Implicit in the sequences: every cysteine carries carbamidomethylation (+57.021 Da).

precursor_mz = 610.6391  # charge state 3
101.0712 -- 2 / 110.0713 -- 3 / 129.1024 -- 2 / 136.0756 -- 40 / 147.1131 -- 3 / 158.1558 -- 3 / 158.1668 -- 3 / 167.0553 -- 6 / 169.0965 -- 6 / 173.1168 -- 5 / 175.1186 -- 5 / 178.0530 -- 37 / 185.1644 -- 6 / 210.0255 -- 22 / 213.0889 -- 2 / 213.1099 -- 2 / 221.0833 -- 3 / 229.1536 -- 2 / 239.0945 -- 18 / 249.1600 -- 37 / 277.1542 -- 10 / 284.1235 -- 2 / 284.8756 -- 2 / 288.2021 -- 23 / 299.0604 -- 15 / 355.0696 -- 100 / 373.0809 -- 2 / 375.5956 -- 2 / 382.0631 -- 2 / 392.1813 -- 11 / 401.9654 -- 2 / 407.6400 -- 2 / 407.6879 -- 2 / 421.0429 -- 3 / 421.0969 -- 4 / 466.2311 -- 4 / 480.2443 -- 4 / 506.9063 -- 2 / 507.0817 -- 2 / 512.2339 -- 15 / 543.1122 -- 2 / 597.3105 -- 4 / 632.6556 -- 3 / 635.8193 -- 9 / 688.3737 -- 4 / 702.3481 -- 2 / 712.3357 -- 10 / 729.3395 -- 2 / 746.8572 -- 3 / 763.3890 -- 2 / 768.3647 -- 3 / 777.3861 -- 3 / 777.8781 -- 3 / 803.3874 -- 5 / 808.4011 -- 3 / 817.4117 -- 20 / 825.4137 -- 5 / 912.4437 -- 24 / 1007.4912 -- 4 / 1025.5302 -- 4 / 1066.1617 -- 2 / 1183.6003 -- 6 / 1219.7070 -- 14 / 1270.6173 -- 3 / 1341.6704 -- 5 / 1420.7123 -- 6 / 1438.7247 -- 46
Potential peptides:
1) LYDPASGTISLDGHDIR	confident, 99%
Modifications: none
Elemental formula: C79H124N22O28
Precursor mass error: -0.0 ppm
Share of listed intensity explained: 44%
Bond coverage: 12 of 16
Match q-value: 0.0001
Source protein: ATP-binding cassette sub-family B member 10, mitochondrial (ABCB10, Q9NRK6)
Location: 543-559
Protein's organism: Homo sapiens
Fragment matches: 110.0713: H immonium, 136.0756: Y immonium, 169.0965: internal PA, 175.1186: y1+, 249.1600: a2+, 277.1542: b2+, 284.1235: internal DPA, 288.2021: y2+, 392.1813: b3+, 480.2443: y14+++, 597.3105: y5+, 635.8193: y12++, 712.3357: y6+, 768.3647: y15-H2O++, 777.3861: y15++, 808.4011: y7-NH3+, 825.4137: y7+, 912.4437: y8+, 1025.5302: y9+, 1183.6003: y11+, 1270.6173: y12+, 1341.6704: y13+, 1420.7123: y14-H2O+, 1438.7247: y14+

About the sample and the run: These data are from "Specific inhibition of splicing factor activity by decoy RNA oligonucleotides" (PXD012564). Source organism: Homo sapiens. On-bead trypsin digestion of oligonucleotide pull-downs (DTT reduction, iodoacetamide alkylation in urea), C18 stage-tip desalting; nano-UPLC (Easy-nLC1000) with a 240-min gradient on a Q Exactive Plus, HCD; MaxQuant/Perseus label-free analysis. Experimental condition: strain: HEK293; material: nuclear extract; extract: biotinylated RNA oligonucleotide pull-down. The proteins had been digested by trypsin. Fragment peaks have been charge-reduced to 1+ wherever their charge could be determined.